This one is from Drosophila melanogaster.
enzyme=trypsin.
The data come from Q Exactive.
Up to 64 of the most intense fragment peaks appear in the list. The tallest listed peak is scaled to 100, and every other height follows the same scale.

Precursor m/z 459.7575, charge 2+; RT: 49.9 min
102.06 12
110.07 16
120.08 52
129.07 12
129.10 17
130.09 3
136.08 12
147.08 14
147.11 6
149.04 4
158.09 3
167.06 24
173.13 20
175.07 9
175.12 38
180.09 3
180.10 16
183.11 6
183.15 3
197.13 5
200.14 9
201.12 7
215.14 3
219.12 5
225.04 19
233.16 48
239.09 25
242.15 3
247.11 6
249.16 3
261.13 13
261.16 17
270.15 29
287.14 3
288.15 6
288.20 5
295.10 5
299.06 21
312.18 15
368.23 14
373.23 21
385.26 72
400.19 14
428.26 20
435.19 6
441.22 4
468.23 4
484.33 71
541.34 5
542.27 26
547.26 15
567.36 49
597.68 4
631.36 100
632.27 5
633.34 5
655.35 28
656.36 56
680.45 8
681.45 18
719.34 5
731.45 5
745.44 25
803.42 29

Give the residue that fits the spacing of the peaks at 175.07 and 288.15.
Taking the difference yields 113.08, in agreement with leucine or isoleucine (L/I), residue mass 113.08.

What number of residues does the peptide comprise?
Its length is 8 residues.

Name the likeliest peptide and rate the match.
  SSIM[Oxidation]VPLR	0.99

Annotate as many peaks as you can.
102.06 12 none
110.07 16 none
120.08 52 none
129.07 12 none
129.10 17 none
130.09 3 none
136.08 12 none
147.08 14 a2
147.11 6 none
149.04 4 none
158.09 3 y1-NH3
167.06 24 none
173.13 20 none
175.07 9 b2
175.12 38 y1
180.09 3 none
180.10 16 none
183.11 6 none
183.15 3 none
197.13 5 none
200.14 9 none
201.12 7 none
215.14 3 none
219.12 5 none
225.04 19 none
233.16 48 none
239.09 25 none
242.15 3 none
247.11 6 none
249.16 3 none
261.13 13 none
261.16 17 none
270.15 29 b3-H2O
287.14 3 none
288.15 6 b3
288.20 5 y2
295.10 5 none
299.06 21 none
312.18 15 none
368.23 14 y3-NH3
373.23 21 none
385.26 72 y3
400.19 14 none
428.26 20 none
435.19 6 b4
441.22 4 none
468.23 4 none
484.33 71 y4
541.34 5 none
542.27 26 none
547.26 15 none
567.36 49 y5-CH4SO
597.68 4 none
631.36 100 y5
632.27 5 none
633.34 5 none
655.35 28 none
656.36 56 none
680.45 8 y6-CH4SO
681.45 18 none
719.34 5 none
731.45 5 none
745.44 25 none
803.42 29 none